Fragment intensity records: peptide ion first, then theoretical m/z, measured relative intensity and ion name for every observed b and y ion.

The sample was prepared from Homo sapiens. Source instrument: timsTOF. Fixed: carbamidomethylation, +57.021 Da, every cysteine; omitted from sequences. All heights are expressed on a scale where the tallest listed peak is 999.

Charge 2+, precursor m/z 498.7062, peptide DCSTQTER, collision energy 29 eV
    mz:276.065 height:765 id:b2
    mz:405.209 height:971 id:y3
    mz:533.268 height:514 id:y4
    mz:634.315 height:756 id:y5
    mz:721.348 height:999 id:y6

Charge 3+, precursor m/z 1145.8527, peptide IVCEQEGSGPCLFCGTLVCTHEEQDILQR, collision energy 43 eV
    mz:373.190 height:704 id:b3
    mz:416.262 height:424 id:y3
    mz:502.233 height:333 id:b4
    mz:529.346 height:999 id:y4
    mz:630.292 height:174 id:b5
    mz:714.830 height:500 id:y11^2+
    mz:759.334 height:454 id:b6
    mz:764.365 height:651 id:y12^2+
    mz:816.356 height:447 id:b7
    mz:899.941 height:318 id:y15^2+
    mz:903.388 height:530 id:b8
    mz:979.957 height:333 id:y16^2+
    mz:1030.516 height:250 id:y8
    mz:1057.462 height:295 id:b10
    mz:1110.033 height:310 id:y18^2+
    mz:1238.574 height:144 id:y20^2+
    mz:1477.645 height:83 id:b13

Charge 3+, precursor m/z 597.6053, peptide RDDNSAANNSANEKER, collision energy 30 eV
    mz:561.299 height:195 id:y4
    mz:588.237 height:93 id:b5
    mz:645.805 height:999 id:y12^2+
    mz:675.342 height:728 id:y5
    mz:730.311 height:186 id:b7
    mz:746.379 height:643 id:y6
    mz:833.411 height:457 id:y7
    mz:844.354 height:432 id:b8
    mz:958.397 height:491 id:b9
    mz:1061.497 height:364 id:y9

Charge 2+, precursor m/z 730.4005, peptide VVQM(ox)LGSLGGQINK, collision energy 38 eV
    mz:261.156 height:807 id:y2
    mz:327.203 height:558 id:b3
    mz:374.240 height:266 id:y3
    mz:474.238 height:999 id:b4
    mz:502.298 height:599 id:y4
    mz:559.320 height:624 id:y5
    mz:587.322 height:325 id:b5
    mz:616.341 height:766 id:y6
    mz:729.425 height:333 id:y7
    mz:731.376 height:591 id:b7
    mz:816.457 height:941 id:y8
    mz:873.479 height:200 id:y9
    mz:901.481 height:92 id:b9
    mz:986.563 height:608 id:y10
    mz:1086.561 height:799 id:b11
    mz:1133.598 height:658 id:y11
    mz:1199.645 height:100 id:b12
    mz:1261.657 height:508 id:y12

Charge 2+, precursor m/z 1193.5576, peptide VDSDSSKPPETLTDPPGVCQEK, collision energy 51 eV
    mz:719.321 height:833 id:b7
    mz:816.373 height:489 id:b8
    mz:817.387 height:437 id:y7
    mz:914.440 height:895 id:y8
    mz:1130.515 height:833 id:y10
    mz:1472.675 height:999 id:b14

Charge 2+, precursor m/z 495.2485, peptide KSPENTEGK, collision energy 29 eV
    mz:216.134 height:262 id:b2
    mz:333.177 height:368 id:y3
    mz:434.225 height:378 id:y4
    mz:548.267 height:305 id:y5
    mz:657.320 height:359 id:b6
    mz:677.310 height:319 id:y6
    mz:774.363 height:999 id:y7
    mz:786.363 height:113 id:b7
    mz:843.384 height:166 id:b8
    mz:861.395 height:411 id:y8

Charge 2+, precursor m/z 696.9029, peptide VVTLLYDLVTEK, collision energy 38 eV
    mz:199.144 height:768 id:b2
    mz:300.192 height:790 id:b3
    mz:377.203 height:626 id:y3
    mz:476.271 height:999 id:y4
    mz:589.356 height:571 id:y5
    mz:704.383 height:768 id:y6
    mz:867.446 height:670 id:y7
    mz:980.530 height:790 id:y8
    mz:1093.614 height:351 id:y9
    mz:1194.662 height:406 id:y10

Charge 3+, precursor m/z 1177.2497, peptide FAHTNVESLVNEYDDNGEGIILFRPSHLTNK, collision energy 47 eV
    mz:475.287 height:950 id:y4
    mz:606.846 height:999 id:y10^2+
    mz:670.331 height:752 id:b6
    mz:671.325 height:703 id:b12^2+
    mz:799.373 height:333 id:b7
    mz:999.489 height:555 id:b9
    mz:1017.937 height:925 id:b18^2+
    mz:1266.130 height:629 id:y22^2+
    mz:1430.709 height:555 id:y25^2+

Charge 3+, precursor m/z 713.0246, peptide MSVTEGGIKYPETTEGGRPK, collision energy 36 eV
    mz:318.148 height:959 id:b3
    mz:419.196 height:544 id:b4
    mz:423.227 height:520 id:y8^2+
    mz:457.288 height:503 id:y4
    mz:514.310 height:601 id:y5
    mz:536.275 height:999 id:y10^2+
    mz:548.238 height:382 id:b5
    mz:582.292 height:528 id:b11^2+
    mz:605.260 height:187 id:b6
    mz:617.807 height:942 id:y11^2+
    mz:643.352 height:845 id:y6
    mz:662.281 height:479 id:b7
    mz:681.854 height:779 id:y12^2+
    mz:738.396 height:503 id:y13^2+
    mz:744.400 height:975 id:y7
    mz:766.907 height:528 id:y14^2+
    mz:795.418 height:593 id:y15^2+
    mz:845.448 height:398 id:y8
    mz:859.939 height:528 id:y16^2+
    mz:903.460 height:227 id:b9
    mz:910.463 height:552 id:y17^2+
    mz:947.454 height:366 id:b18^2+
    mz:959.997 height:569 id:y18^2+
    mz:974.490 height:609 id:y9
    mz:1003.513 height:837 id:y19^2+
    mz:1066.524 height:812 id:b10
    mz:1071.543 height:487 id:y10
    mz:1234.606 height:227 id:y11
    mz:1475.785 height:89 id:y13

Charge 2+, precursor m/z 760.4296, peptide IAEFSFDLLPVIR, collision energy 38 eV
    mz:314.171 height:999 id:b3
    mz:484.324 height:250 id:y4
    mz:548.271 height:658 id:b5
    mz:597.408 height:208 id:y5
    mz:710.492 height:575 id:y6
    mz:810.367 height:533 id:b7
    mz:825.519 height:75 id:y7
    mz:972.588 height:191 id:y8
    mz:1059.620 height:225 id:y9
    mz:1206.688 height:500 id:y10
    mz:1406.768 height:350 id:y12

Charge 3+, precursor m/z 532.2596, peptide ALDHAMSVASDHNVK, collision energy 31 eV
    mz:413.200 height:679 id:b8^2+
    mz:437.214 height:320 id:b4
    mz:497.283 height:577 id:y4
    mz:508.251 height:462 id:b5
    mz:544.264 height:445 id:y10^2+
    mz:612.310 height:365 id:y5
    mz:618.277 height:360 id:b12^2+
    mz:639.292 height:691 id:b6
    mz:675.299 height:382 id:b13^2+
    mz:699.342 height:999 id:y6
    mz:705.825 height:428 id:y13^2+
    mz:726.324 height:497 id:b7
    mz:770.379 height:371 id:y7
    mz:825.392 height:371 id:b8
    mz:896.429 height:234 id:b9
    mz:956.480 height:320 id:y9
    mz:1098.488 height:268 id:b11

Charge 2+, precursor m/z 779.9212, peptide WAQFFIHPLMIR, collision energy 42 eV
    mz:386.182 height:999 id:b3
    mz:533.251 height:59 id:b4
    mz:629.380 height:641 id:y5
    mz:680.319 height:98 id:b5
    mz:766.439 height:431 id:y6
    mz:793.403 height:201 id:b6
    mz:879.523 height:450 id:y7
    mz:930.462 height:299 id:b7
    mz:1026.592 height:358 id:y8
    mz:1173.660 height:255 id:y9
    mz:1301.719 height:166 id:y10

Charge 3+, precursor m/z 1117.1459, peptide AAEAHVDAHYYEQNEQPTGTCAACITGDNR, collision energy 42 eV
    mz:272.124 height:825 id:b3
    mz:562.258 height:565 id:y5
    mz:579.289 height:521 id:b6
    mz:675.342 height:999 id:y6
    mz:694.315 height:413 id:b7
    mz:747.327 height:521 id:y14^2+
    mz:800.345 height:793 id:b14^2+
    mz:811.357 height:640 id:y15^2+
    mz:835.373 height:98 id:y7
    mz:928.895 height:608 id:b16^2+
    mz:977.422 height:695 id:b17^2+
    mz:977.447 height:619 id:y9
    mz:1065.475 height:445 id:b10
    mz:1137.478 height:478 id:y10
    mz:1238.525 height:119 id:y11
    mz:1396.594 height:597 id:y13
    mz:1493.647 height:554 id:y14
    mz:1621.706 height:206 id:y15

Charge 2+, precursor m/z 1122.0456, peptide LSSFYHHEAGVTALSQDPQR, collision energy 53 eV
    mz:400.230 height:301 id:y3
    mz:515.257 height:422 id:y4
    mz:730.348 height:198 id:y6
    mz:735.346 height:422 id:b6
    mz:843.432 height:207 id:y7
    mz:872.405 height:353 id:b7
    mz:1015.517 height:612 id:y9
    mz:1228.575 height:999 id:b11
    mz:1508.745 height:620 id:y14